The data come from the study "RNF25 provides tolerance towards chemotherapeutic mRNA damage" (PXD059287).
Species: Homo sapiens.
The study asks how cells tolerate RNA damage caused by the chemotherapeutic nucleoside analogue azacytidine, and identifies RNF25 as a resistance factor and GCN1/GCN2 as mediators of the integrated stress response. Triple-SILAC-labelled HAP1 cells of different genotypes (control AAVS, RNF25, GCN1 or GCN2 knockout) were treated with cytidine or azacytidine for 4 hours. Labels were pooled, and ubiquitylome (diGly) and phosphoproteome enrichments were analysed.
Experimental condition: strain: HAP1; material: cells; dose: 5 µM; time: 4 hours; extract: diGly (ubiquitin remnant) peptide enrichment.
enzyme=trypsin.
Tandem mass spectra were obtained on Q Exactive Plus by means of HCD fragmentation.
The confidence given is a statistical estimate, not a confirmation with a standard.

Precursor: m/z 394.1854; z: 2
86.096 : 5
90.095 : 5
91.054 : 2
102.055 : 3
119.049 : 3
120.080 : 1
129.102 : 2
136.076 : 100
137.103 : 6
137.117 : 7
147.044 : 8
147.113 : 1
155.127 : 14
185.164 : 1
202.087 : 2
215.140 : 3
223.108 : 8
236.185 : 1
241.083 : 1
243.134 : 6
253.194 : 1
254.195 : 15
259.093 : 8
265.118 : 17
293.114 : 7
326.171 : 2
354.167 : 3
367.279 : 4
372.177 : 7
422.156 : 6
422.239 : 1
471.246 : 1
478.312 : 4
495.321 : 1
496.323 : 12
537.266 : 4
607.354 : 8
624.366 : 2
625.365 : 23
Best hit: SYDAGFK, probability 0.90
Formula: C36H50N8O12
Mass error: +1.8 ppm
Matched intensity: 38%
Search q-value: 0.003
Neutral mass: 786.356 Da
Order not shown by the fragments: S1-Y2, A4-F6
Peaks accounted for:
m/z 147.113: y1
m/z 422.239: y4
m/z 537.266: y5
m/z 129.102: y1-18
m/z 223.108: a2
m/z 120.080: immonium F
m/z 136.076: immonium Y